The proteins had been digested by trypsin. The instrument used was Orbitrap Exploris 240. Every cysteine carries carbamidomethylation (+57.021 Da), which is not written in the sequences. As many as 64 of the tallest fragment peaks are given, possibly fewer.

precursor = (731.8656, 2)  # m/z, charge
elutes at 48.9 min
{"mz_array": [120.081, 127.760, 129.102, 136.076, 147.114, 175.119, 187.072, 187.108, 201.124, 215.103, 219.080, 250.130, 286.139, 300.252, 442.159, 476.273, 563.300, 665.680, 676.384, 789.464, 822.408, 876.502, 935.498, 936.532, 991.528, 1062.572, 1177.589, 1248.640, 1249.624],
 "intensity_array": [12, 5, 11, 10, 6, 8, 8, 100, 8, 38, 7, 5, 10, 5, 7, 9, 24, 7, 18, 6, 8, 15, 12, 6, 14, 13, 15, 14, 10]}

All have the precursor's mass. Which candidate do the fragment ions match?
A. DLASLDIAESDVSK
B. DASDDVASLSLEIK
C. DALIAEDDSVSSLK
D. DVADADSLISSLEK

Selected: D, DVADADSLISSLEK.

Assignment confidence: confident
Fragment annotation: [(147.114, "y1"), (476.273, "y4"), (563.300, "y5"), (676.384, "y6"), (789.464, "y7"), (876.502, "y8"), (991.528, "y9"), (1062.572, "y10"), (1177.589, "y11"), (1248.640, "y12"), (215.103, "b2"), (286.139, "b3"), (129.102, "y1-H2O"), (187.108, "a2"), (187.072, "internal AD"), (201.124, "internal SL")]